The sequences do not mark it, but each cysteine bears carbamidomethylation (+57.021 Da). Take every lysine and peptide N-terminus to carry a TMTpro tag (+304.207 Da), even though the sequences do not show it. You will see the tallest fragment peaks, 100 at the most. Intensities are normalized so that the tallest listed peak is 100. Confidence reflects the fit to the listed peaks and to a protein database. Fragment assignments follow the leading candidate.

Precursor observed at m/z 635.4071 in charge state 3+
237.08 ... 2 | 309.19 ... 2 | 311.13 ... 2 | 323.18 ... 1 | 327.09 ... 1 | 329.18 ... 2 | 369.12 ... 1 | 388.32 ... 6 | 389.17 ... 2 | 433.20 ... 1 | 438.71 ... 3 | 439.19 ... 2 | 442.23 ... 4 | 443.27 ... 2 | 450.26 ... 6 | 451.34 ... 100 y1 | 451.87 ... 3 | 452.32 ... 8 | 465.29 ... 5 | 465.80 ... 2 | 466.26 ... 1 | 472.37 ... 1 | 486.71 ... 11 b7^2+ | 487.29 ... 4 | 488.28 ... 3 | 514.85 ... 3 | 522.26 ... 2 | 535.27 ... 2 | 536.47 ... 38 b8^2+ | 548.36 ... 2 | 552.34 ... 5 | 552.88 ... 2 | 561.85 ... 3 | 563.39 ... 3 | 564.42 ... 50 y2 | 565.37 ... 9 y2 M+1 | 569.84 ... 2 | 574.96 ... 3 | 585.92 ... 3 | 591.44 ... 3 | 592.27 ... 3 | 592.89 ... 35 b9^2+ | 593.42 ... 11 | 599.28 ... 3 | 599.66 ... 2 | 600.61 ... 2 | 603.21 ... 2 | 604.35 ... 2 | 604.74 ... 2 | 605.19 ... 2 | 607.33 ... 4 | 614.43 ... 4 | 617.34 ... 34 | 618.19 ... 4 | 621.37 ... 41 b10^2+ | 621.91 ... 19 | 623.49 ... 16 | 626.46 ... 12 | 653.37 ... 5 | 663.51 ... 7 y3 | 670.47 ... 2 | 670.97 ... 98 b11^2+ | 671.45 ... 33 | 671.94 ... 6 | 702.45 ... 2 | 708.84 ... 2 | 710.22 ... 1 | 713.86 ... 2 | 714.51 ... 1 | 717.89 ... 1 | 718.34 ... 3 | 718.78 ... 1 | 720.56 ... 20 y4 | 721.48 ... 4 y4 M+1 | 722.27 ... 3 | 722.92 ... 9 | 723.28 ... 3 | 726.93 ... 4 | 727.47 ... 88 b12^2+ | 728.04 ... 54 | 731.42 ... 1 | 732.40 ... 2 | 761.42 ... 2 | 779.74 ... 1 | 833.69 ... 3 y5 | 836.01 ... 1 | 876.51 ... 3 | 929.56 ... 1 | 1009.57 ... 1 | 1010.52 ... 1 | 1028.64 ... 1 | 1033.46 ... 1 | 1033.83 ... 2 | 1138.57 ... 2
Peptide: SPELVAAVLGVLK
Confidence: 98%
Mods: only the fixed ones; Molecular formula: C76[13C]14H156N16[15N]4O23; Theoretical neutral mass: 1903.2003 Da; Explained intensity: 58%; Cleavages seen: 6 of 12; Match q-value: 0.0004; Protein match: Siderophore biosynthesis non-ribosomal peptide synthetase modules, Bacillibactin synthetase component F (KY5_0303c, A0A291Q0R2); Precursor neutral mass: 1903.199 Da

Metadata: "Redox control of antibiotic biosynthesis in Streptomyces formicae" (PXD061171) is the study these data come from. The sample was taken from Streptomyces formicae. Recorded for this sample: material: whole-cell biomass; medium: SFM agar; time: 5 days growth. Protein digestion was performed with trypsin. Acquisition: CID on Orbitrap Eclipse. The fragment scans are low resolution (about ±0.5 m/z).